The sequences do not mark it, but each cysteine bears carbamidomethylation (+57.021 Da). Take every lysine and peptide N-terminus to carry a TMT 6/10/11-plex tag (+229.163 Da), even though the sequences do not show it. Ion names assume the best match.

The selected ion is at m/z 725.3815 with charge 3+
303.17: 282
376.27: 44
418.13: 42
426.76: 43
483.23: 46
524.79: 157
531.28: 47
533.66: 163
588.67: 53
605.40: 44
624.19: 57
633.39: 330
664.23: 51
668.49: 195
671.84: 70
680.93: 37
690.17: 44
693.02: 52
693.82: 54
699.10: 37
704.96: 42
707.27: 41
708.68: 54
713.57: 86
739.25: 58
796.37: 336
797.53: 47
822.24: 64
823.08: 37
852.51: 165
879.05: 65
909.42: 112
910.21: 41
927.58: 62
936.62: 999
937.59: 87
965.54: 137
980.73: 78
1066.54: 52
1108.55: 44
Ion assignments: y2+ +QR = 303.17; y3+ +D = 418.13; y4+ +L = 531.28; y5+ +H = 668.49; y6+ +A = 739.25; y7+ +G = 796.37; y8+ +L = 909.42; y10+ +QA = 1108.55; y11++ +T = 605.40; b4+ = 664.23; b6+ +MG = 852.51; b7+ +L = 965.54; b8+ +T = 1066.54; b8++ = 533.66; b10++ +QA = 633.39; b15++ = 879.05; b16++ +D = 936.62; b11-H2O++ = 680.93; y7+ iso1 = 797.53
Match: TTMTMGLTQALGAHLDQR (very strong, 99%)
Modifications: only the fixed ones; Molecular formula: C88[13C]4H157N26[15N]O29S2; Mass error: +1.8 ppm; Cleavages seen: 11 of 17; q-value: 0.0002; Observed mass: 2173.123 Da; Order not shown by the fragments: T1-T4, M5-G6, Q9-A10, Q17-R18

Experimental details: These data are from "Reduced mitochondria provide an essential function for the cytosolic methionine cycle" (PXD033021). The sample was taken from Paratrimastix pyriformis. Enzymatic digestion was performed using trypsin. The mass spectrometer used was Orbitrap Fusion, with CID as the fragmentation method. Fragments were measured at unit resolution, so match them within 0.5 m/z.